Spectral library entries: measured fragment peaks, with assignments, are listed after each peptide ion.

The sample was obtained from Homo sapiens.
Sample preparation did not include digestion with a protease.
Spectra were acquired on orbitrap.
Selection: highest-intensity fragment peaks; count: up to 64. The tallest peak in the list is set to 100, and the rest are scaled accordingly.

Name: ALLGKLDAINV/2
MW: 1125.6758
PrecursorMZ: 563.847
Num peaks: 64
84.044 5
84.068 5
84.081 9 Imm-K-NH3
86.097 100 Imm-L/I
87.056 13 Imm-N
89.061 8
101.072 4
102.056 6
104.054 7
110.072 2
118.087 13 y1
120.081 16
129.103 11
132.102 12
133.086 11
136.076 15
150.059 8
157.134 49 a2
173.093 8
177.113 5
185.129 36 b2
186.123 6 int GK
187.108 5
198.076 13
199.182 3
201.124 2 int LD-CO
214.120 2 y2-H2O
215.103 25 y2-NH3
219.134 4
228.134 3 int IN
229.119 3 int LD
232.130 30 y2
233.164 2 b5-H2O²⁺
243.135 5
298.213 2 b3
300.156 4 int LDA
341.148 2
412.292 2 int LLGK
414.238 3 int GKLD
483.335 3 b5
485.272 8
526.219 2
527.318 3
541.336 2
555.257 9
596.418 4 b6
598.359 26
711.441 21 b7
712.428 8
713.389 3
722.337 2
739.376 10
752.392 2
782.483 28 b8
794.328 4
825.484 7
826.474 9
829.469 9 y8
865.436 2
870.410 3
895.552 16 b9
925.528 3 y9-NH3
942.559 11 y9
1009.593 3 b10
Match confidence: almost certain

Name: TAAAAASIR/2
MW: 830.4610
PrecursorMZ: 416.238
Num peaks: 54
70.066 3
74.061 19 a1
84.046 1
86.097 12 Imm-L/I
101.072 11
115.087 13 int AA-CO
127.087 1
143.082 18 int AA
145.097 100 a2
158.092 2 y1-NH3
169.098 2
173.092 81 b2
175.119 14 y1
199.107 5
214.119 6 int AAA
216.143 2
217.082 2
226.120 4 b3-H2O
244.130 21 b3
271.175 2 y2-NH3
285.664 2
293.676 2
294.175 6
297.157 1 b4-H2O
315.166 2 b4
358.208 2 y3-NH3
375.236 6 y3
429.271 4
446.271 21 y4
517.298 19
517.311 19 y5
517.323 14
517.336 9
518.286 1
571.319 3 y6-NH3
588.345 35 y6
588.360 17
588.376 12
589.313 1
589.328 3
589.390 1
659.286 1
659.376 34 y7
659.394 33
659.412 21
659.430 10
660.340 2
660.358 5
730.383 1
730.404 2
730.425 3 y8
730.446 2
730.467 1
830.471 48
Match confidence: almost certain

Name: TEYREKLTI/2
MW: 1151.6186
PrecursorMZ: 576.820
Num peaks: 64
84.045 14 Imm-E-H2O
84.082 44 Imm-K-NH3
86.097 91 Imm-L/I
102.056 9 Imm-E
110.072 14
118.087 10
120.081 24
129.103 78
132.102 20 y1
136.076 81 Imm-Y
159.077 12
166.054 20
166.087 32
173.129 12
175.087 8
186.125 9
187.072 15
187.145 19
195.113 48
201.124 8
203.103 31 a2
212.141 18
215.140 27 y2-H2O
216.688 11
221.092 17
230.085 19
231.098 33 b2
233.150 50 y2
247.112 22
263.070 6
283.144 12
313.151 12
322.140 11
331.161 13
350.138 26
351.167 18
362.138 26
369.175 8
449.171 32
461.772 15 y7²⁺
519.716 22
520.289 22
520.781 7
540.248 6
559.259 13
563.294 30
648.334 7
691.390 45
696.336 15
791.431 18
804.474 23
807.401 56 b6
832.455 19
892.484 42 a7
893.455 10
902.471 94 b7-H2O
903.432 12
920.483 100 b7
922.537 24 y7
993.540 30 a8
1003.521 22 b8-H2O
1021.534 48 b8
1106.623 8
1134.601 33
Match confidence: almost certain